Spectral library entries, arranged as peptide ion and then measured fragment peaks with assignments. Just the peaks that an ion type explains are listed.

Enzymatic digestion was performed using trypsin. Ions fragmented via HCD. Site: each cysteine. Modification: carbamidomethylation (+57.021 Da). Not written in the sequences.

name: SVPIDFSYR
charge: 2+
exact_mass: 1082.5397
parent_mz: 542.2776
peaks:
86.10/47 = immonium L/I
120.08/5 = immonium F
136.08/16 = immonium Y
159.11/100 = a2
175.12/8 = y1
183.15/99 = internal-PI-28
187.11/7 = b2
211.14/24 = internal-PI
326.17/15 = internal-PID
425.21/5 = y3
572.28/50 = y4
687.31/98 = y5
800.39/47 = y6
897.45/41 = y7
Conf.: 0.99

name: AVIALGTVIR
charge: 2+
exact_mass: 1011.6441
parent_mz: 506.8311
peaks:
72.08/26 = immonium V
86.10/100 = immonium L/I
143.12/62 = a2
157.13/20 = internal-IA-28
171.11/46 = b2
175.12/15 = y1
185.13/23 = internal-IA
271.18/5 = y2-17
284.20/29 = b3
355.23/20 = b4
387.28/3 = y3
545.34/68 = y5
658.43/55 = y6
729.46/53 = y7
842.55/31 = y8
Conf.: 0.99